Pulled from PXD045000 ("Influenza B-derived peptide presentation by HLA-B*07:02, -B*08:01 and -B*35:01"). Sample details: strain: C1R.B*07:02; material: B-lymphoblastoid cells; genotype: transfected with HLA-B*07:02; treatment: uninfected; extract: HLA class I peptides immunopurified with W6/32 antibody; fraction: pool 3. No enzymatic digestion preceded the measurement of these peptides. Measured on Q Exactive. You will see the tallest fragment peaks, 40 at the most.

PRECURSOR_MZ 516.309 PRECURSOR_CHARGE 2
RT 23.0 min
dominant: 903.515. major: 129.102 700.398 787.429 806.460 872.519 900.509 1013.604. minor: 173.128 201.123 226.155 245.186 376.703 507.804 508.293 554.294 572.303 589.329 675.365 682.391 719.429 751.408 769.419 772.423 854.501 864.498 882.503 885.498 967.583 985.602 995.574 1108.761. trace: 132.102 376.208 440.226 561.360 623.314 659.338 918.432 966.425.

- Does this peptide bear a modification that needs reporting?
  No, there is none to report.

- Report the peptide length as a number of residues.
  The peptide is 10 residues long.

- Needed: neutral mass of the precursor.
  1030.603 Da = 2 × (m/z − 1.00728).

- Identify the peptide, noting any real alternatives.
  KPSGTTKSLL
Probability: 99%
Other contenders: none close

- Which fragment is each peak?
  y1 at 132.10, internal SL-CO at 173.13, internal SL at 201.12, b2 at 226.16, y2 at 245.19, b6-H2O at 554.29, y5 at 561.36, b6 at 572.30, b7-H2O at 682.39, b7 at 700.40, y7 at 719.43, b8-H2O at 769.42, b8 at 787.43, y8 at 806.46, a9 at 872.52, b9-H2O at 882.50, y9-H2O at 885.50, b9 at 900.51, y9 at 903.52

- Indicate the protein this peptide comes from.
  GRB10-interacting GYF protein 2 (GIGYF2, Q6Y7W6), residues 994 to 1003.

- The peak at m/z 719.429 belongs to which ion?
  m/z 719.429 corresponds to y7, i.e. the last 7 residues (GTTKSLL), charge 1+.

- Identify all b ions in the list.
  b2, b6, b7, b8 and b9.

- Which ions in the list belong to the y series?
  y1, y2, y5, y7, y8 and y9.